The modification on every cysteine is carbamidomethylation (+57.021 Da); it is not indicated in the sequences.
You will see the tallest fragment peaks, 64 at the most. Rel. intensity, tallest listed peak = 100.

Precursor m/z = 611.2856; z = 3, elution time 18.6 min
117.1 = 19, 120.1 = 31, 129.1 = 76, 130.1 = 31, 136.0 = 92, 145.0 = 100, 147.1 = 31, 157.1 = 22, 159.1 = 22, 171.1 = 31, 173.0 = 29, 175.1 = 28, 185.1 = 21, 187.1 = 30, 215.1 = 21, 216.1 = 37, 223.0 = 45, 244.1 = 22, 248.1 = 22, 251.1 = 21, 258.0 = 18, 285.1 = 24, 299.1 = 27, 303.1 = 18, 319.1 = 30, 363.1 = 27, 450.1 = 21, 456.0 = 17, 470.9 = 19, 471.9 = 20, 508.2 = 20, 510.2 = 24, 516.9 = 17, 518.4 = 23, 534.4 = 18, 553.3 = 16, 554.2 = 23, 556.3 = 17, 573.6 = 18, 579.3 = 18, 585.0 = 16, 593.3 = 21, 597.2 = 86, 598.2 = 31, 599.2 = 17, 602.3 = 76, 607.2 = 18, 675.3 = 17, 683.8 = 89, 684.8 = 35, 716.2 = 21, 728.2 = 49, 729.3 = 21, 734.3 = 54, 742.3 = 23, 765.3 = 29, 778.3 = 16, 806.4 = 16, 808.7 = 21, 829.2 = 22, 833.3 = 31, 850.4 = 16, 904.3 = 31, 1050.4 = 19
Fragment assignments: {"147.1": "y1 +K", "248.1": "y2 +T", "319.1": "y3 +A", "450.1": "y4 +M", "597.2": "y5 +F", "299.1": "y5++", "734.3": "y6 +H", "833.3": "y7 +V", "904.3": "y8 +A", "516.9": "y9++ +Q", "602.3": "y11++ +GN", "683.8": "y12++ +Y", "765.3": "y13++ +Y", "145.0": "b2 +SG", "216.1": "b3 +A", "303.1": "b4 +S", "129.1": "y1-H2O", "579.3": "y5-H2O", "285.1": "b4-H2O", "117.1": "a2", "120.1": "immonium F", "136.0": "immonium Y", "598.2": "y5 M+1"}
Leading candidate: SGASYYGNQAVHFMATK (prob. 0.99)
PTMs: none; Calculated mass: 1830.8359 Da; Mass error: -0.5 ppm; Matched intensity: 52%; Backbone bonds with an ion: 14 of 16

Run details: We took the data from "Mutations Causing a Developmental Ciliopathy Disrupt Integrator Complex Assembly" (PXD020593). The study covers Drosophila melanogaster and Homo sapiens. The sample: strain: S2. enzyme=trypsin. The instrument in this experiment was Orbitrap Fusion. Fragment m/z values are accurate only to about 0.5.